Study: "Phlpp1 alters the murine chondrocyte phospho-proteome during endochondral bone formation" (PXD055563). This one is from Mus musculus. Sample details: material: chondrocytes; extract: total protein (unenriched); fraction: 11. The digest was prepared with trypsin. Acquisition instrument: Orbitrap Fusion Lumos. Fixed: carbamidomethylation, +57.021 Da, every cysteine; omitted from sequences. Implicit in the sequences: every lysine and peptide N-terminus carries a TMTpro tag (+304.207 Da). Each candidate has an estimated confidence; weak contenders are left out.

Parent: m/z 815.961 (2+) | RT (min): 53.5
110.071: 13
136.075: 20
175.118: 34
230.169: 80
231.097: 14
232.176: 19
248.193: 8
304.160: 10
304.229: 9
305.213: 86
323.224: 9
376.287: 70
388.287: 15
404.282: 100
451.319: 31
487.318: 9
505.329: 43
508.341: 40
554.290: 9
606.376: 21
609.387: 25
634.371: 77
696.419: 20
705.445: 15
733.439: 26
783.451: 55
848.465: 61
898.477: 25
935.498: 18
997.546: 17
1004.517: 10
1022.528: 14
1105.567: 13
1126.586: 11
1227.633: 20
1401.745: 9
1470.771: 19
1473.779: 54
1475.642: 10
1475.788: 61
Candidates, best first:
  VTEVDSSTGK [99%]
PTMs: only the fixed ones
Bond coverage: 9 of 9
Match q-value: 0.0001
Source protein: Nuclear transcription factor, X-box binding-like 1 (Nfxl1, E9Q8I7)
Precursor neutral mass: 1629.907 Da
Order taken from the database: none
Peak labels:
110.071: 13 ?
136.075: 20 ?
175.118: 34 ?
230.169: 80 ?
231.097: 14 int TE
232.176: 19 ?
248.193: 8 ?
304.160: 10 ?
304.229: 9 ?
305.213: 86 whole tag
323.224: 9 ?
376.287: 70 a1
388.287: 15 ?
404.282: 100 b1
451.319: 31 y1
487.318: 9 b2-H2O
505.329: 43 b2
508.341: 40 y2
554.290: 9 ?
606.376: 21 a3
609.387: 25 y3
634.371: 77 b3
696.419: 20 y4
705.445: 15 a4
733.439: 26 b4
783.451: 55 y5
848.465: 61 b5
898.477: 25 y6
935.498: 18 b6
997.546: 17 y7
1004.517: 10 b7-H2O
1022.528: 14 b7
1105.567: 13 b8-H2O
1126.586: 11 y8
1227.633: 20 y9
1401.745: 9 ?
1470.771: 19 ?
1473.779: 54 ?
1475.642: 10 ?
1475.788: 61 ?